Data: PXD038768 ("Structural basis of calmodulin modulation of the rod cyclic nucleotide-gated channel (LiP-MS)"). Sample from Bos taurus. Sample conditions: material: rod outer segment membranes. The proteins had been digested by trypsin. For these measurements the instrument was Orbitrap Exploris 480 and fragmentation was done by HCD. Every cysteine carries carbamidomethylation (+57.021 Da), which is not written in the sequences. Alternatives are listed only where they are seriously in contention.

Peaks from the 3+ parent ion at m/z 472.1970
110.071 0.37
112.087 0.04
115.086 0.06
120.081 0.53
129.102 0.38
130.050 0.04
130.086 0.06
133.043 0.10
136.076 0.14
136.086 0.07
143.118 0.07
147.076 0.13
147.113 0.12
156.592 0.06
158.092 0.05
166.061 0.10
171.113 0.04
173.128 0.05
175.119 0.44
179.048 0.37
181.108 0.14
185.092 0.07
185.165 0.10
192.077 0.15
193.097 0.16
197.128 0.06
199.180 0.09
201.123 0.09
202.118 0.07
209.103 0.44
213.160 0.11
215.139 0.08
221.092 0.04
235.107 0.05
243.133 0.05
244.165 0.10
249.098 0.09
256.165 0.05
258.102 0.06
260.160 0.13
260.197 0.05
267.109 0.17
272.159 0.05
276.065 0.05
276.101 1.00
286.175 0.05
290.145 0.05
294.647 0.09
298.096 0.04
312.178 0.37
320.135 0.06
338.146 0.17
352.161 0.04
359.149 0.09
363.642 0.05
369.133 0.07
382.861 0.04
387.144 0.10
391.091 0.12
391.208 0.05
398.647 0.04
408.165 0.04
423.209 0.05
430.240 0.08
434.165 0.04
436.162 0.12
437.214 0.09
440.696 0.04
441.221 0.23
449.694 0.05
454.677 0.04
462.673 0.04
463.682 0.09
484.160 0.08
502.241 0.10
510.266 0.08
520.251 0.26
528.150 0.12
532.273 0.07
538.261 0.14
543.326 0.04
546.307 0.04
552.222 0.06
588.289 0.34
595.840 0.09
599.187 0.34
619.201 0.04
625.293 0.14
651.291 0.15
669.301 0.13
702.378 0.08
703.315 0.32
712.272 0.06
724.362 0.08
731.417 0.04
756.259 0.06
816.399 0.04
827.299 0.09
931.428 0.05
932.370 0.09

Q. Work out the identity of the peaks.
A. 175.119 (y1+), 312.178 (y2+), 156.592 (y2++), 441.221 (y3+), 588.289 (y4+), 294.647 (y4++), 703.315 (y5+), 352.161 (y5++), 816.399 (y6+), 931.428 (y7+), 209.103 (b2+), 369.133 (b3+), 484.160 (b4+), 599.187 (b5+), 712.272 (b6+), 827.299 (b7+), 158.092 (y1-NH3+), 423.209 (y3-H2O+), 181.108 (a2+), 391.091 (internal CDD), 528.150 (internal HCDD), 110.071 (imm. H), 112.087 (imm. R-NH3), 120.081 (imm. F), 133.043 (imm. C(cam))

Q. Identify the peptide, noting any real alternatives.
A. {"AHCDDLDFEHR": "99%"}

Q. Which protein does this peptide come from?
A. Vesicular inhibitory amino acid transporter (SLC32A1, G3N354), residues 45 to 55.

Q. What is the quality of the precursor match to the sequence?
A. Against the calculated m/z of 472.1983, the error is -2.8 ppm.

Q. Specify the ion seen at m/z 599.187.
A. Ion b5+ is the peak at m/z 599.187: the first 5 residues (AHCDD), charge 1+.

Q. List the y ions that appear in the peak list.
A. y1, y2, y3, y4, y5, y6 and y7.